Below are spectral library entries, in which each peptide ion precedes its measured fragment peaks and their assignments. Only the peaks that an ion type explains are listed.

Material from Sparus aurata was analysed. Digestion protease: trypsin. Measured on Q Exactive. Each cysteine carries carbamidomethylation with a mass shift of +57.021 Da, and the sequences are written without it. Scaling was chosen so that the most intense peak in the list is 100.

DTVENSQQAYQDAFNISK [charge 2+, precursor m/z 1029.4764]
147.113 18 y1
198.087 18 int SQ-H2O
199.071 26 b2-H2O
216.098 29 int SQ
216.134 16 y2-H2O
217.082 41 b2
234.145 100 y2
298.139 86 b3-H2O
331.124 22 int ENS
343.160 25 int VEN
347.228 24 y3
445.192 24 b4
461.271 60 y4
608.339 41 y5
679.376 39 y6
756.309 19 b7-H2O
794.403 66 y7
905.439 30 y8-NH3
922.465 50 y8
956.402 30 b9-NH3
1085.519 90 y9
1156.562 82 y10
1267.595 42 y11-NH3
1284.621 61 y11
1499.719 32 y13
1613.751 33 y14
Confidence in the match: 0.99

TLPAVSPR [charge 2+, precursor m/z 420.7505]
70.066 100 immonium P
72.081 26 immonium V
86.097 56 immonium L/I
141.102 28 int PA-CO
169.097 39 int PA
175.119 8 y1
187.144 86 a2
215.138 22 b2
255.144 11 y2-NH3
272.171 11 y2
313.684 38 y6^2+
359.203 11 y3
458.270 45 y4
529.308 48 y5
626.359 25 y6
Confidence in the match: 0.99

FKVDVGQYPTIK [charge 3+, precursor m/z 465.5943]
101.071 16 immonium Q
120.081 41 immonium F
129.102 71 y1-H2O
130.086 27 y1-NH3
136.076 100 immonium Y
147.112 45 y1
171.113 8 int PT-CO
181.097 16 int PT-H2O
186.087 13 int GQ
199.107 23 int PT
215.102 12 int VD
229.652 9 y4^2+
260.196 19 y2
276.170 7 b2
344.159 10 int YPT-H2O
361.243 15 y3
362.170 10 int YPT
371.191 9 int VDVG
440.286 8 y4-H2O
458.296 69 y4
490.264 16 b4
589.333 7 b5
603.348 6 y5-H2O
621.359 37 y5
646.355 8 b6
774.411 10 b7
789.413 11 y7-NH3
Confidence in the match: 0.99

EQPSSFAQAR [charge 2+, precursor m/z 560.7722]
84.045 45 immonium E-H2O
101.071 5 immonium Q
102.056 31 a1
120.081 5 immonium F
175.119 15 y1
240.098 52 b2-H2O
241.082 16 b2-NH3
246.157 5 y2
258.109 19 b2
374.215 8 y3
432.221 39 y8^2+
445.251 22 y4
592.321 21 y5
679.353 34 y6
766.384 39 y7
863.437 100 y8
Confidence in the match: 0.99